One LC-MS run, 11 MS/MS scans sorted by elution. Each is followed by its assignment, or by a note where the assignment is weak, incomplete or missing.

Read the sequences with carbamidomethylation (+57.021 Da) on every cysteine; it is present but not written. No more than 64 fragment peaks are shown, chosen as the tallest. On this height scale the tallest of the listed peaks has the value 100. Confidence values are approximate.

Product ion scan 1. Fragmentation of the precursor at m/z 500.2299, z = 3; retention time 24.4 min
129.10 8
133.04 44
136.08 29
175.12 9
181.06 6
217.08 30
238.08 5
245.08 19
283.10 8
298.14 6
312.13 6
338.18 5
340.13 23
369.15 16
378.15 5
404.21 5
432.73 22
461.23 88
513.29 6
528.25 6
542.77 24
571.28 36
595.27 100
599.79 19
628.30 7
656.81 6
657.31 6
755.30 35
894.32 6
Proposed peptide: no peptide assigned

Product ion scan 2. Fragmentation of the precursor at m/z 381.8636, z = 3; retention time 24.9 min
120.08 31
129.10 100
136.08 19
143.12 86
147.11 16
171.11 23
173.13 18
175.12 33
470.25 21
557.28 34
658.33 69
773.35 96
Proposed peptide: VTGIDTSASHR
Confidence: confident, 98%
Formula: C46H78N16O18 | Monoisotopic mass: 1142.5680 Da
Marked peaks:
internal GI-CO	143.12
internal GI	171.11
a2	173.13
y1	175.12
y4	470.25
y5	557.28
y6	658.33
y7	773.35

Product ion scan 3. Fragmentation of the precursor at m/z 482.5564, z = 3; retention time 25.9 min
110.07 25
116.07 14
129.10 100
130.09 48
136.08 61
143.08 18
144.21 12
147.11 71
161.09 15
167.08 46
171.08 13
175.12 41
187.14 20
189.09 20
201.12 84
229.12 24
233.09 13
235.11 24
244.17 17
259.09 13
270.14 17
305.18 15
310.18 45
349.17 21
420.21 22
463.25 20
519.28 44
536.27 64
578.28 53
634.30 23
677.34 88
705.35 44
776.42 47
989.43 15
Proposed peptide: VEEVSHNDPEYK
Confidence: probable, 90%
Formula: C62H92N16O24 | Monoisotopic mass: 1444.6470 Da
Marked peaks:
imm. H	110.07
y1-H2O	129.10
y1-NH3	130.09
imm. Y	136.08
y1	147.11
a2	201.12
b2	229.12
y2	310.18
y4	536.27
y8	989.43

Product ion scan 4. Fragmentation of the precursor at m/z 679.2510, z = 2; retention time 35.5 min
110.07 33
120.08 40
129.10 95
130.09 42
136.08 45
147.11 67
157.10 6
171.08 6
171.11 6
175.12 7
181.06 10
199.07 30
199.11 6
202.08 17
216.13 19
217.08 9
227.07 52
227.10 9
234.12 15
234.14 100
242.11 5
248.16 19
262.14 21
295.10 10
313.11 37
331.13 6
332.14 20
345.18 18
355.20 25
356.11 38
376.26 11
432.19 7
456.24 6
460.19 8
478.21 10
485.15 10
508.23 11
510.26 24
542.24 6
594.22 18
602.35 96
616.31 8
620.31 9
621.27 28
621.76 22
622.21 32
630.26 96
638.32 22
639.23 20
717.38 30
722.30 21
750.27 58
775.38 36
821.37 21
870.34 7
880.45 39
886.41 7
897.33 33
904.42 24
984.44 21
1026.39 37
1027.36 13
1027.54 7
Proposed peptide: no reliable match

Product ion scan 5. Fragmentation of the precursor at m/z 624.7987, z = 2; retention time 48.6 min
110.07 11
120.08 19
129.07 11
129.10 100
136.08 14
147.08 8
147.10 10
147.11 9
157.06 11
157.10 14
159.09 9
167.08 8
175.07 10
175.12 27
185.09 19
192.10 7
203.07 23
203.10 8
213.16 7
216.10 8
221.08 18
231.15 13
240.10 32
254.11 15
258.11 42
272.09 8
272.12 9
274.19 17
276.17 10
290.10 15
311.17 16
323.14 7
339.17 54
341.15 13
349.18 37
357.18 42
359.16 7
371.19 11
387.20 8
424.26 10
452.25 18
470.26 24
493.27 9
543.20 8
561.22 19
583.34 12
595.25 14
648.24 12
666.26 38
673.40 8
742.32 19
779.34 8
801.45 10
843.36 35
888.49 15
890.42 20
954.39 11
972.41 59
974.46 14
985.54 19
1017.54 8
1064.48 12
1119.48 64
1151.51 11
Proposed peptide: no confident match

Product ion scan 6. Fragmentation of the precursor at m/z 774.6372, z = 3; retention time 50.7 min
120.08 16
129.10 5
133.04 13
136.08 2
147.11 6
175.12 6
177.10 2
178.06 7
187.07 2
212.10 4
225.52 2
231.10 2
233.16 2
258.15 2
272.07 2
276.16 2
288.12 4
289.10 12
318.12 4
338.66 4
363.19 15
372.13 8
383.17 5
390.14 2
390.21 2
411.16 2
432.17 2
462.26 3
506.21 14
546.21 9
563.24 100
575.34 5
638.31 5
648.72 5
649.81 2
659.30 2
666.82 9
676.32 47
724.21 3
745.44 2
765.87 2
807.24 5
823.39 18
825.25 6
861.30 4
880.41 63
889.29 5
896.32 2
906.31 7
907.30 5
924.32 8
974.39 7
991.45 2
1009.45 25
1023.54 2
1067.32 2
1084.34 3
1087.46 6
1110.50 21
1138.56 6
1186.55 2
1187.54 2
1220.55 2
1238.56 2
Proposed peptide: unassigned

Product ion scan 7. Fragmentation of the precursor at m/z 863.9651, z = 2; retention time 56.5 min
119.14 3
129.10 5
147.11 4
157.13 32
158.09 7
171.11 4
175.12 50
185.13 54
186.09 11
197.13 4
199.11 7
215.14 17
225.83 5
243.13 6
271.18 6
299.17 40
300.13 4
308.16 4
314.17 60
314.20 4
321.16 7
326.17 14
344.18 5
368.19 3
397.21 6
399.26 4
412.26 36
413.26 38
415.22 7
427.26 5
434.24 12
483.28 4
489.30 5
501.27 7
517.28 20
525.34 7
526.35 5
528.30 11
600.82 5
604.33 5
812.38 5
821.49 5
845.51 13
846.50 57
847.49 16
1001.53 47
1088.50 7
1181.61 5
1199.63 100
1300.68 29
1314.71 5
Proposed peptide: no peptide assigned

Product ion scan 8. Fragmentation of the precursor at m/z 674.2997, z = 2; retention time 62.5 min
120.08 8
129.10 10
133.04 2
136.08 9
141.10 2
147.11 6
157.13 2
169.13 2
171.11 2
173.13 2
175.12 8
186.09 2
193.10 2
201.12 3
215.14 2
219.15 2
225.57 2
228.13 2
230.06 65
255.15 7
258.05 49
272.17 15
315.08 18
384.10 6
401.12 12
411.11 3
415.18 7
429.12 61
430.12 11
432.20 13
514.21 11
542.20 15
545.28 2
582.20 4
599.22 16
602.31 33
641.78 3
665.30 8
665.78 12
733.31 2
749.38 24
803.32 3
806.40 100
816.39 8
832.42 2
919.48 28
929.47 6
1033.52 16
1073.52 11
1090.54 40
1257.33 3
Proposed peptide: unassigned

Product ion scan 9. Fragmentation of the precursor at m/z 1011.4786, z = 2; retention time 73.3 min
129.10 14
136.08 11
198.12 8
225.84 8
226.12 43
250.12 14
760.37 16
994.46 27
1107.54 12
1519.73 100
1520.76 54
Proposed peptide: NYPQPSEVINDYGADALR
Confidence: possible, 60%
Marked peaks:
imm. Y	136.08
internal PQ-CO	198.12
internal PQ	226.12
a2	250.12
y14^2+	760.37
y9	994.46
y10	1107.54
y14	1519.73

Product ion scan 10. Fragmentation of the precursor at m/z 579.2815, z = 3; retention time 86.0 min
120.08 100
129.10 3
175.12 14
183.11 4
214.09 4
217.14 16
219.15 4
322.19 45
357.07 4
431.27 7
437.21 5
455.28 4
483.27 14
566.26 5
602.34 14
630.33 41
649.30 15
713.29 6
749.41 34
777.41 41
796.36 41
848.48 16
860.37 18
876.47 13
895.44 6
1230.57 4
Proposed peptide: no peptide assigned

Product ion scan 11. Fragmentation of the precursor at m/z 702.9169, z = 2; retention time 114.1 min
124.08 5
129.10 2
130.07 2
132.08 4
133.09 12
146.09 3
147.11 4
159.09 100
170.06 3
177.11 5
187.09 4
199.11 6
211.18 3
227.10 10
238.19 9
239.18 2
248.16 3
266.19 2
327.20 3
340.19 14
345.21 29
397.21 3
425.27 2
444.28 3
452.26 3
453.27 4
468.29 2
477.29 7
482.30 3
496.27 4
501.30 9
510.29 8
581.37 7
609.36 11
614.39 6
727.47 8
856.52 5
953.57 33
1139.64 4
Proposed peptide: not identified

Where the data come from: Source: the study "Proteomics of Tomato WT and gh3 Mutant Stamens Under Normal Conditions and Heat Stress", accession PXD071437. The origin of the sample is Solanum lycopersicum. Conditions of this sample: strain: Micro-Tom; material: stamens from 10 mm floral buds. The digest was prepared with trypsin. Which instrument? Q Exactive.